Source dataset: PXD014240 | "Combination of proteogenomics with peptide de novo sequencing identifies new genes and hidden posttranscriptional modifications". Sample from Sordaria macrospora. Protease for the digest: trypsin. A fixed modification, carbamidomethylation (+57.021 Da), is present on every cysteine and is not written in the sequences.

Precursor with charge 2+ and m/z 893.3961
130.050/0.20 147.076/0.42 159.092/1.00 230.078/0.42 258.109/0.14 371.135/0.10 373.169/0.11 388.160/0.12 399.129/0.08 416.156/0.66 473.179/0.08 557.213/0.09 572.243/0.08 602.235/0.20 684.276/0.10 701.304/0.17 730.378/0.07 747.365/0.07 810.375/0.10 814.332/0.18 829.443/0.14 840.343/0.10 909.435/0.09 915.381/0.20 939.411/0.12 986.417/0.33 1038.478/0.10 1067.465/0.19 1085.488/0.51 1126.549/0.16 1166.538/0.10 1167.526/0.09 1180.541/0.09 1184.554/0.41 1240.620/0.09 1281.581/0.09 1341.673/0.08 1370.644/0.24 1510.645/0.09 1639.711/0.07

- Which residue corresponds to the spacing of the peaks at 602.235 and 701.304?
  The difference is 99.069, which corresponds to valine (V), residue mass 99.068.

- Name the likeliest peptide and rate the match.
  {"DNWWVVATHATNDEQ": 0.99}

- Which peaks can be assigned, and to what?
  y1-NH3 (130.050) | y1 (147.076) | immonium W (159.092) | b2 (230.078) | y2-H2O (258.109) | internal-WW (373.169) | a3 (388.160) | b3-NH3 (399.129) | b3 (416.156) | b4 (602.235) | b5-NH3 (684.276) | b5 (701.304) | y7 (814.332) | y8 (915.381) | y9 (986.417) | y10 (1085.488) | y11-H2O (1166.538) | y11-NH3 (1167.526) | y11 (1184.554) | y12 (1370.644) | b14 (1639.711)

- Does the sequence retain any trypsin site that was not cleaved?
  The peptide contains none.

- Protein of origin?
  Uncharacterized protein (SMACR_02412, A0A8S8ZGS2), residues 427 to 441.